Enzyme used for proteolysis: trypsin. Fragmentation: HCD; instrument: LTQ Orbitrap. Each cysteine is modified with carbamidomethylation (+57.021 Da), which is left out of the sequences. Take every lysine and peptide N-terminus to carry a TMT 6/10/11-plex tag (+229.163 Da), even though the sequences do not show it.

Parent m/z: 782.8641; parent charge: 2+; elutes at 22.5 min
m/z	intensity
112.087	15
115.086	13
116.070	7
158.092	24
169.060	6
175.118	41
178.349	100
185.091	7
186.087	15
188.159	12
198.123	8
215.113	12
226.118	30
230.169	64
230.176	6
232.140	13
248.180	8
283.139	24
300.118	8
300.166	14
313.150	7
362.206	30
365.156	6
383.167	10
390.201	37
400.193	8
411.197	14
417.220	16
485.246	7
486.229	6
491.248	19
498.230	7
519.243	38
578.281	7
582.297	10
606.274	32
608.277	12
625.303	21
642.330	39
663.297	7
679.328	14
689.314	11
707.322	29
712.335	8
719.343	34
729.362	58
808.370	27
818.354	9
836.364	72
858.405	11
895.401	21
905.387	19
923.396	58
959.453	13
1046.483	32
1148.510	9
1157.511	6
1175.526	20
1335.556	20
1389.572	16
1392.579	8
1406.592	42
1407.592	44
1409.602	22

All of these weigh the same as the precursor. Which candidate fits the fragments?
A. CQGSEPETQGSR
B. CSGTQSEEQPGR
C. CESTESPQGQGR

C, which is CESTESPQGQGR.

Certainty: 0.99
Ions assigned: [(836.364, "b5"), (230.169, "cleaved tag"), (923.396, "b6"), (729.362, "y7"), (175.118, "y1"), (642.330, "y6"), (519.243, "b2"), (390.201, "b1"), (1046.483, "y10"), (606.274, "b3"), (362.206, "a1"), (226.118, "int(PQ)"), (707.322, "b4"), (808.370, "a5"), (158.092, "y1-NH3"), (283.139, "int(PQG)"), (625.303, "y6-NH3"), (895.401, "a6"), (1175.526, "y11"), (905.387, "b6-H2O"), (491.248, "a2"), (417.220, "y4"), (186.087, "int(QG)"), (112.087, "imm R-NH3"), (679.328, "a4"), (411.197, "int(PQGQ)"), (232.140, "y2"), (959.453, "y9"), (215.113, "y2-NH3"), (689.314, "b4-H2O"), (858.405, "y8"), (818.354, "b5-H2O"), (1148.510, "b8"), (712.335, "y7-NH3"), (400.193, "y4-NH3"), (198.123, "int(PQ-CO)"), (185.091, "int(SP)"), (578.281, "a3"), (313.150, "int(SPQ)"), (1157.511, "y11-H2O")]